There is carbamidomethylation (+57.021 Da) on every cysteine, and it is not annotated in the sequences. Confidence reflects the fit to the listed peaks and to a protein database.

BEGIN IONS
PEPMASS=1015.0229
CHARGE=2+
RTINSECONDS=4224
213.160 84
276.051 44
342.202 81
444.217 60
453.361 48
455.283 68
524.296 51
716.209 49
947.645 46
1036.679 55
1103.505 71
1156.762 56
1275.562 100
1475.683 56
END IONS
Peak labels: [(444.217, "y4"), (1103.505, "y9"), (1275.562, "y11"), (1475.683, "y13"), (213.160, "b2"), (342.202, "b3"), (455.283, "b4")]
Putative peptide: VLELVSITANK[Acetyl]NTCPGDR
ID confidence: probable
PTMs: acetylation on K11 | Calculated monoisotopic mass: 2028.0310 Da | Share of listed intensity explained: 60% | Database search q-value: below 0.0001 | Protein match: Serine hydroxymethyltransferase, mitochondrial (SHMT2, P34897) | Protein positions: 399-416 | Measured neutral mass: 2028.031 Da

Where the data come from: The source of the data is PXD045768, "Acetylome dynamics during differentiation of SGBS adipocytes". The sample analysed here came from Homo sapiens. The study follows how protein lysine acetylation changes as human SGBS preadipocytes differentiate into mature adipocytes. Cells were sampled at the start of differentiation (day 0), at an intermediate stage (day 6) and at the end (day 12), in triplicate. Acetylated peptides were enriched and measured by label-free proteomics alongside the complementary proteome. The sample: strain: SGBS; material: differentiating adipocytes (cells); treatment: adipogenic differentiation; extract: acetyl-lysine immunoaffinity enriched peptides. Enzyme used for proteolysis: trypsin. MS/MS acquired on Q Exactive HF.